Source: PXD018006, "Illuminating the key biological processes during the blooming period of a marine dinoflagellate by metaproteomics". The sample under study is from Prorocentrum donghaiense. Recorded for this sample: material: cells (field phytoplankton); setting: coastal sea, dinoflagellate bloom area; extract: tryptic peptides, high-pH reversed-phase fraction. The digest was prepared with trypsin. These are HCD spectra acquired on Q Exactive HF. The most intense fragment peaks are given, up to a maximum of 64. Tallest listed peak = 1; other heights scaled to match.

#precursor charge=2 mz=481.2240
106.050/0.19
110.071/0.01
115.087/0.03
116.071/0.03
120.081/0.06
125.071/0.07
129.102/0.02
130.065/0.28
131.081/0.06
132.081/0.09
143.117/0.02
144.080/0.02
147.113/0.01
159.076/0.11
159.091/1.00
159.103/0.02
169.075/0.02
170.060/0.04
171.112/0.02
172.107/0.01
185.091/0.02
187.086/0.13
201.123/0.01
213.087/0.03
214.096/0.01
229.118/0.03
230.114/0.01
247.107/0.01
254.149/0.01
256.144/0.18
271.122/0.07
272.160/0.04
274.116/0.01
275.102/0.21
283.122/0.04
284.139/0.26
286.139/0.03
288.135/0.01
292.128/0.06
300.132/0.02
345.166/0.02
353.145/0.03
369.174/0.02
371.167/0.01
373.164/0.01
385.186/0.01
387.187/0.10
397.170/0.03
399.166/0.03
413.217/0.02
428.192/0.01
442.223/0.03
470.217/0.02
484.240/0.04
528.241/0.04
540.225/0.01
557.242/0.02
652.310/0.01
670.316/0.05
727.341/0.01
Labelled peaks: 106.050: y1 | 292.128: y2 | 159.076: b2 | 272.160: b3 | 387.187: b4 | 484.240: b5 | 670.316: b6 | 274.116: y2-H2O | 254.149: b3-H2O | 369.174: b4-H2O | 652.310: b6-H2O | 131.081: a2 | 143.117: int. GL-CO | 171.112: int. GL | 185.091: int. DP-CO | 201.123: int. LD-CO | 213.087: int. DP | 229.118: int. LD | 256.144: int. PW-CO | 284.139: int. PW | 286.139: int. GLD | 373.164: int. WW | 399.166: int. DPW | 470.217: int. PWW | 159.091: imm W
Match: TGLDPWWS
Confidence: near certain
Mods: none; Calculated monoisotopic mass: 960.4341 Da; Precursor error: -0.7 ppm; Share of listed intensity explained: 62%; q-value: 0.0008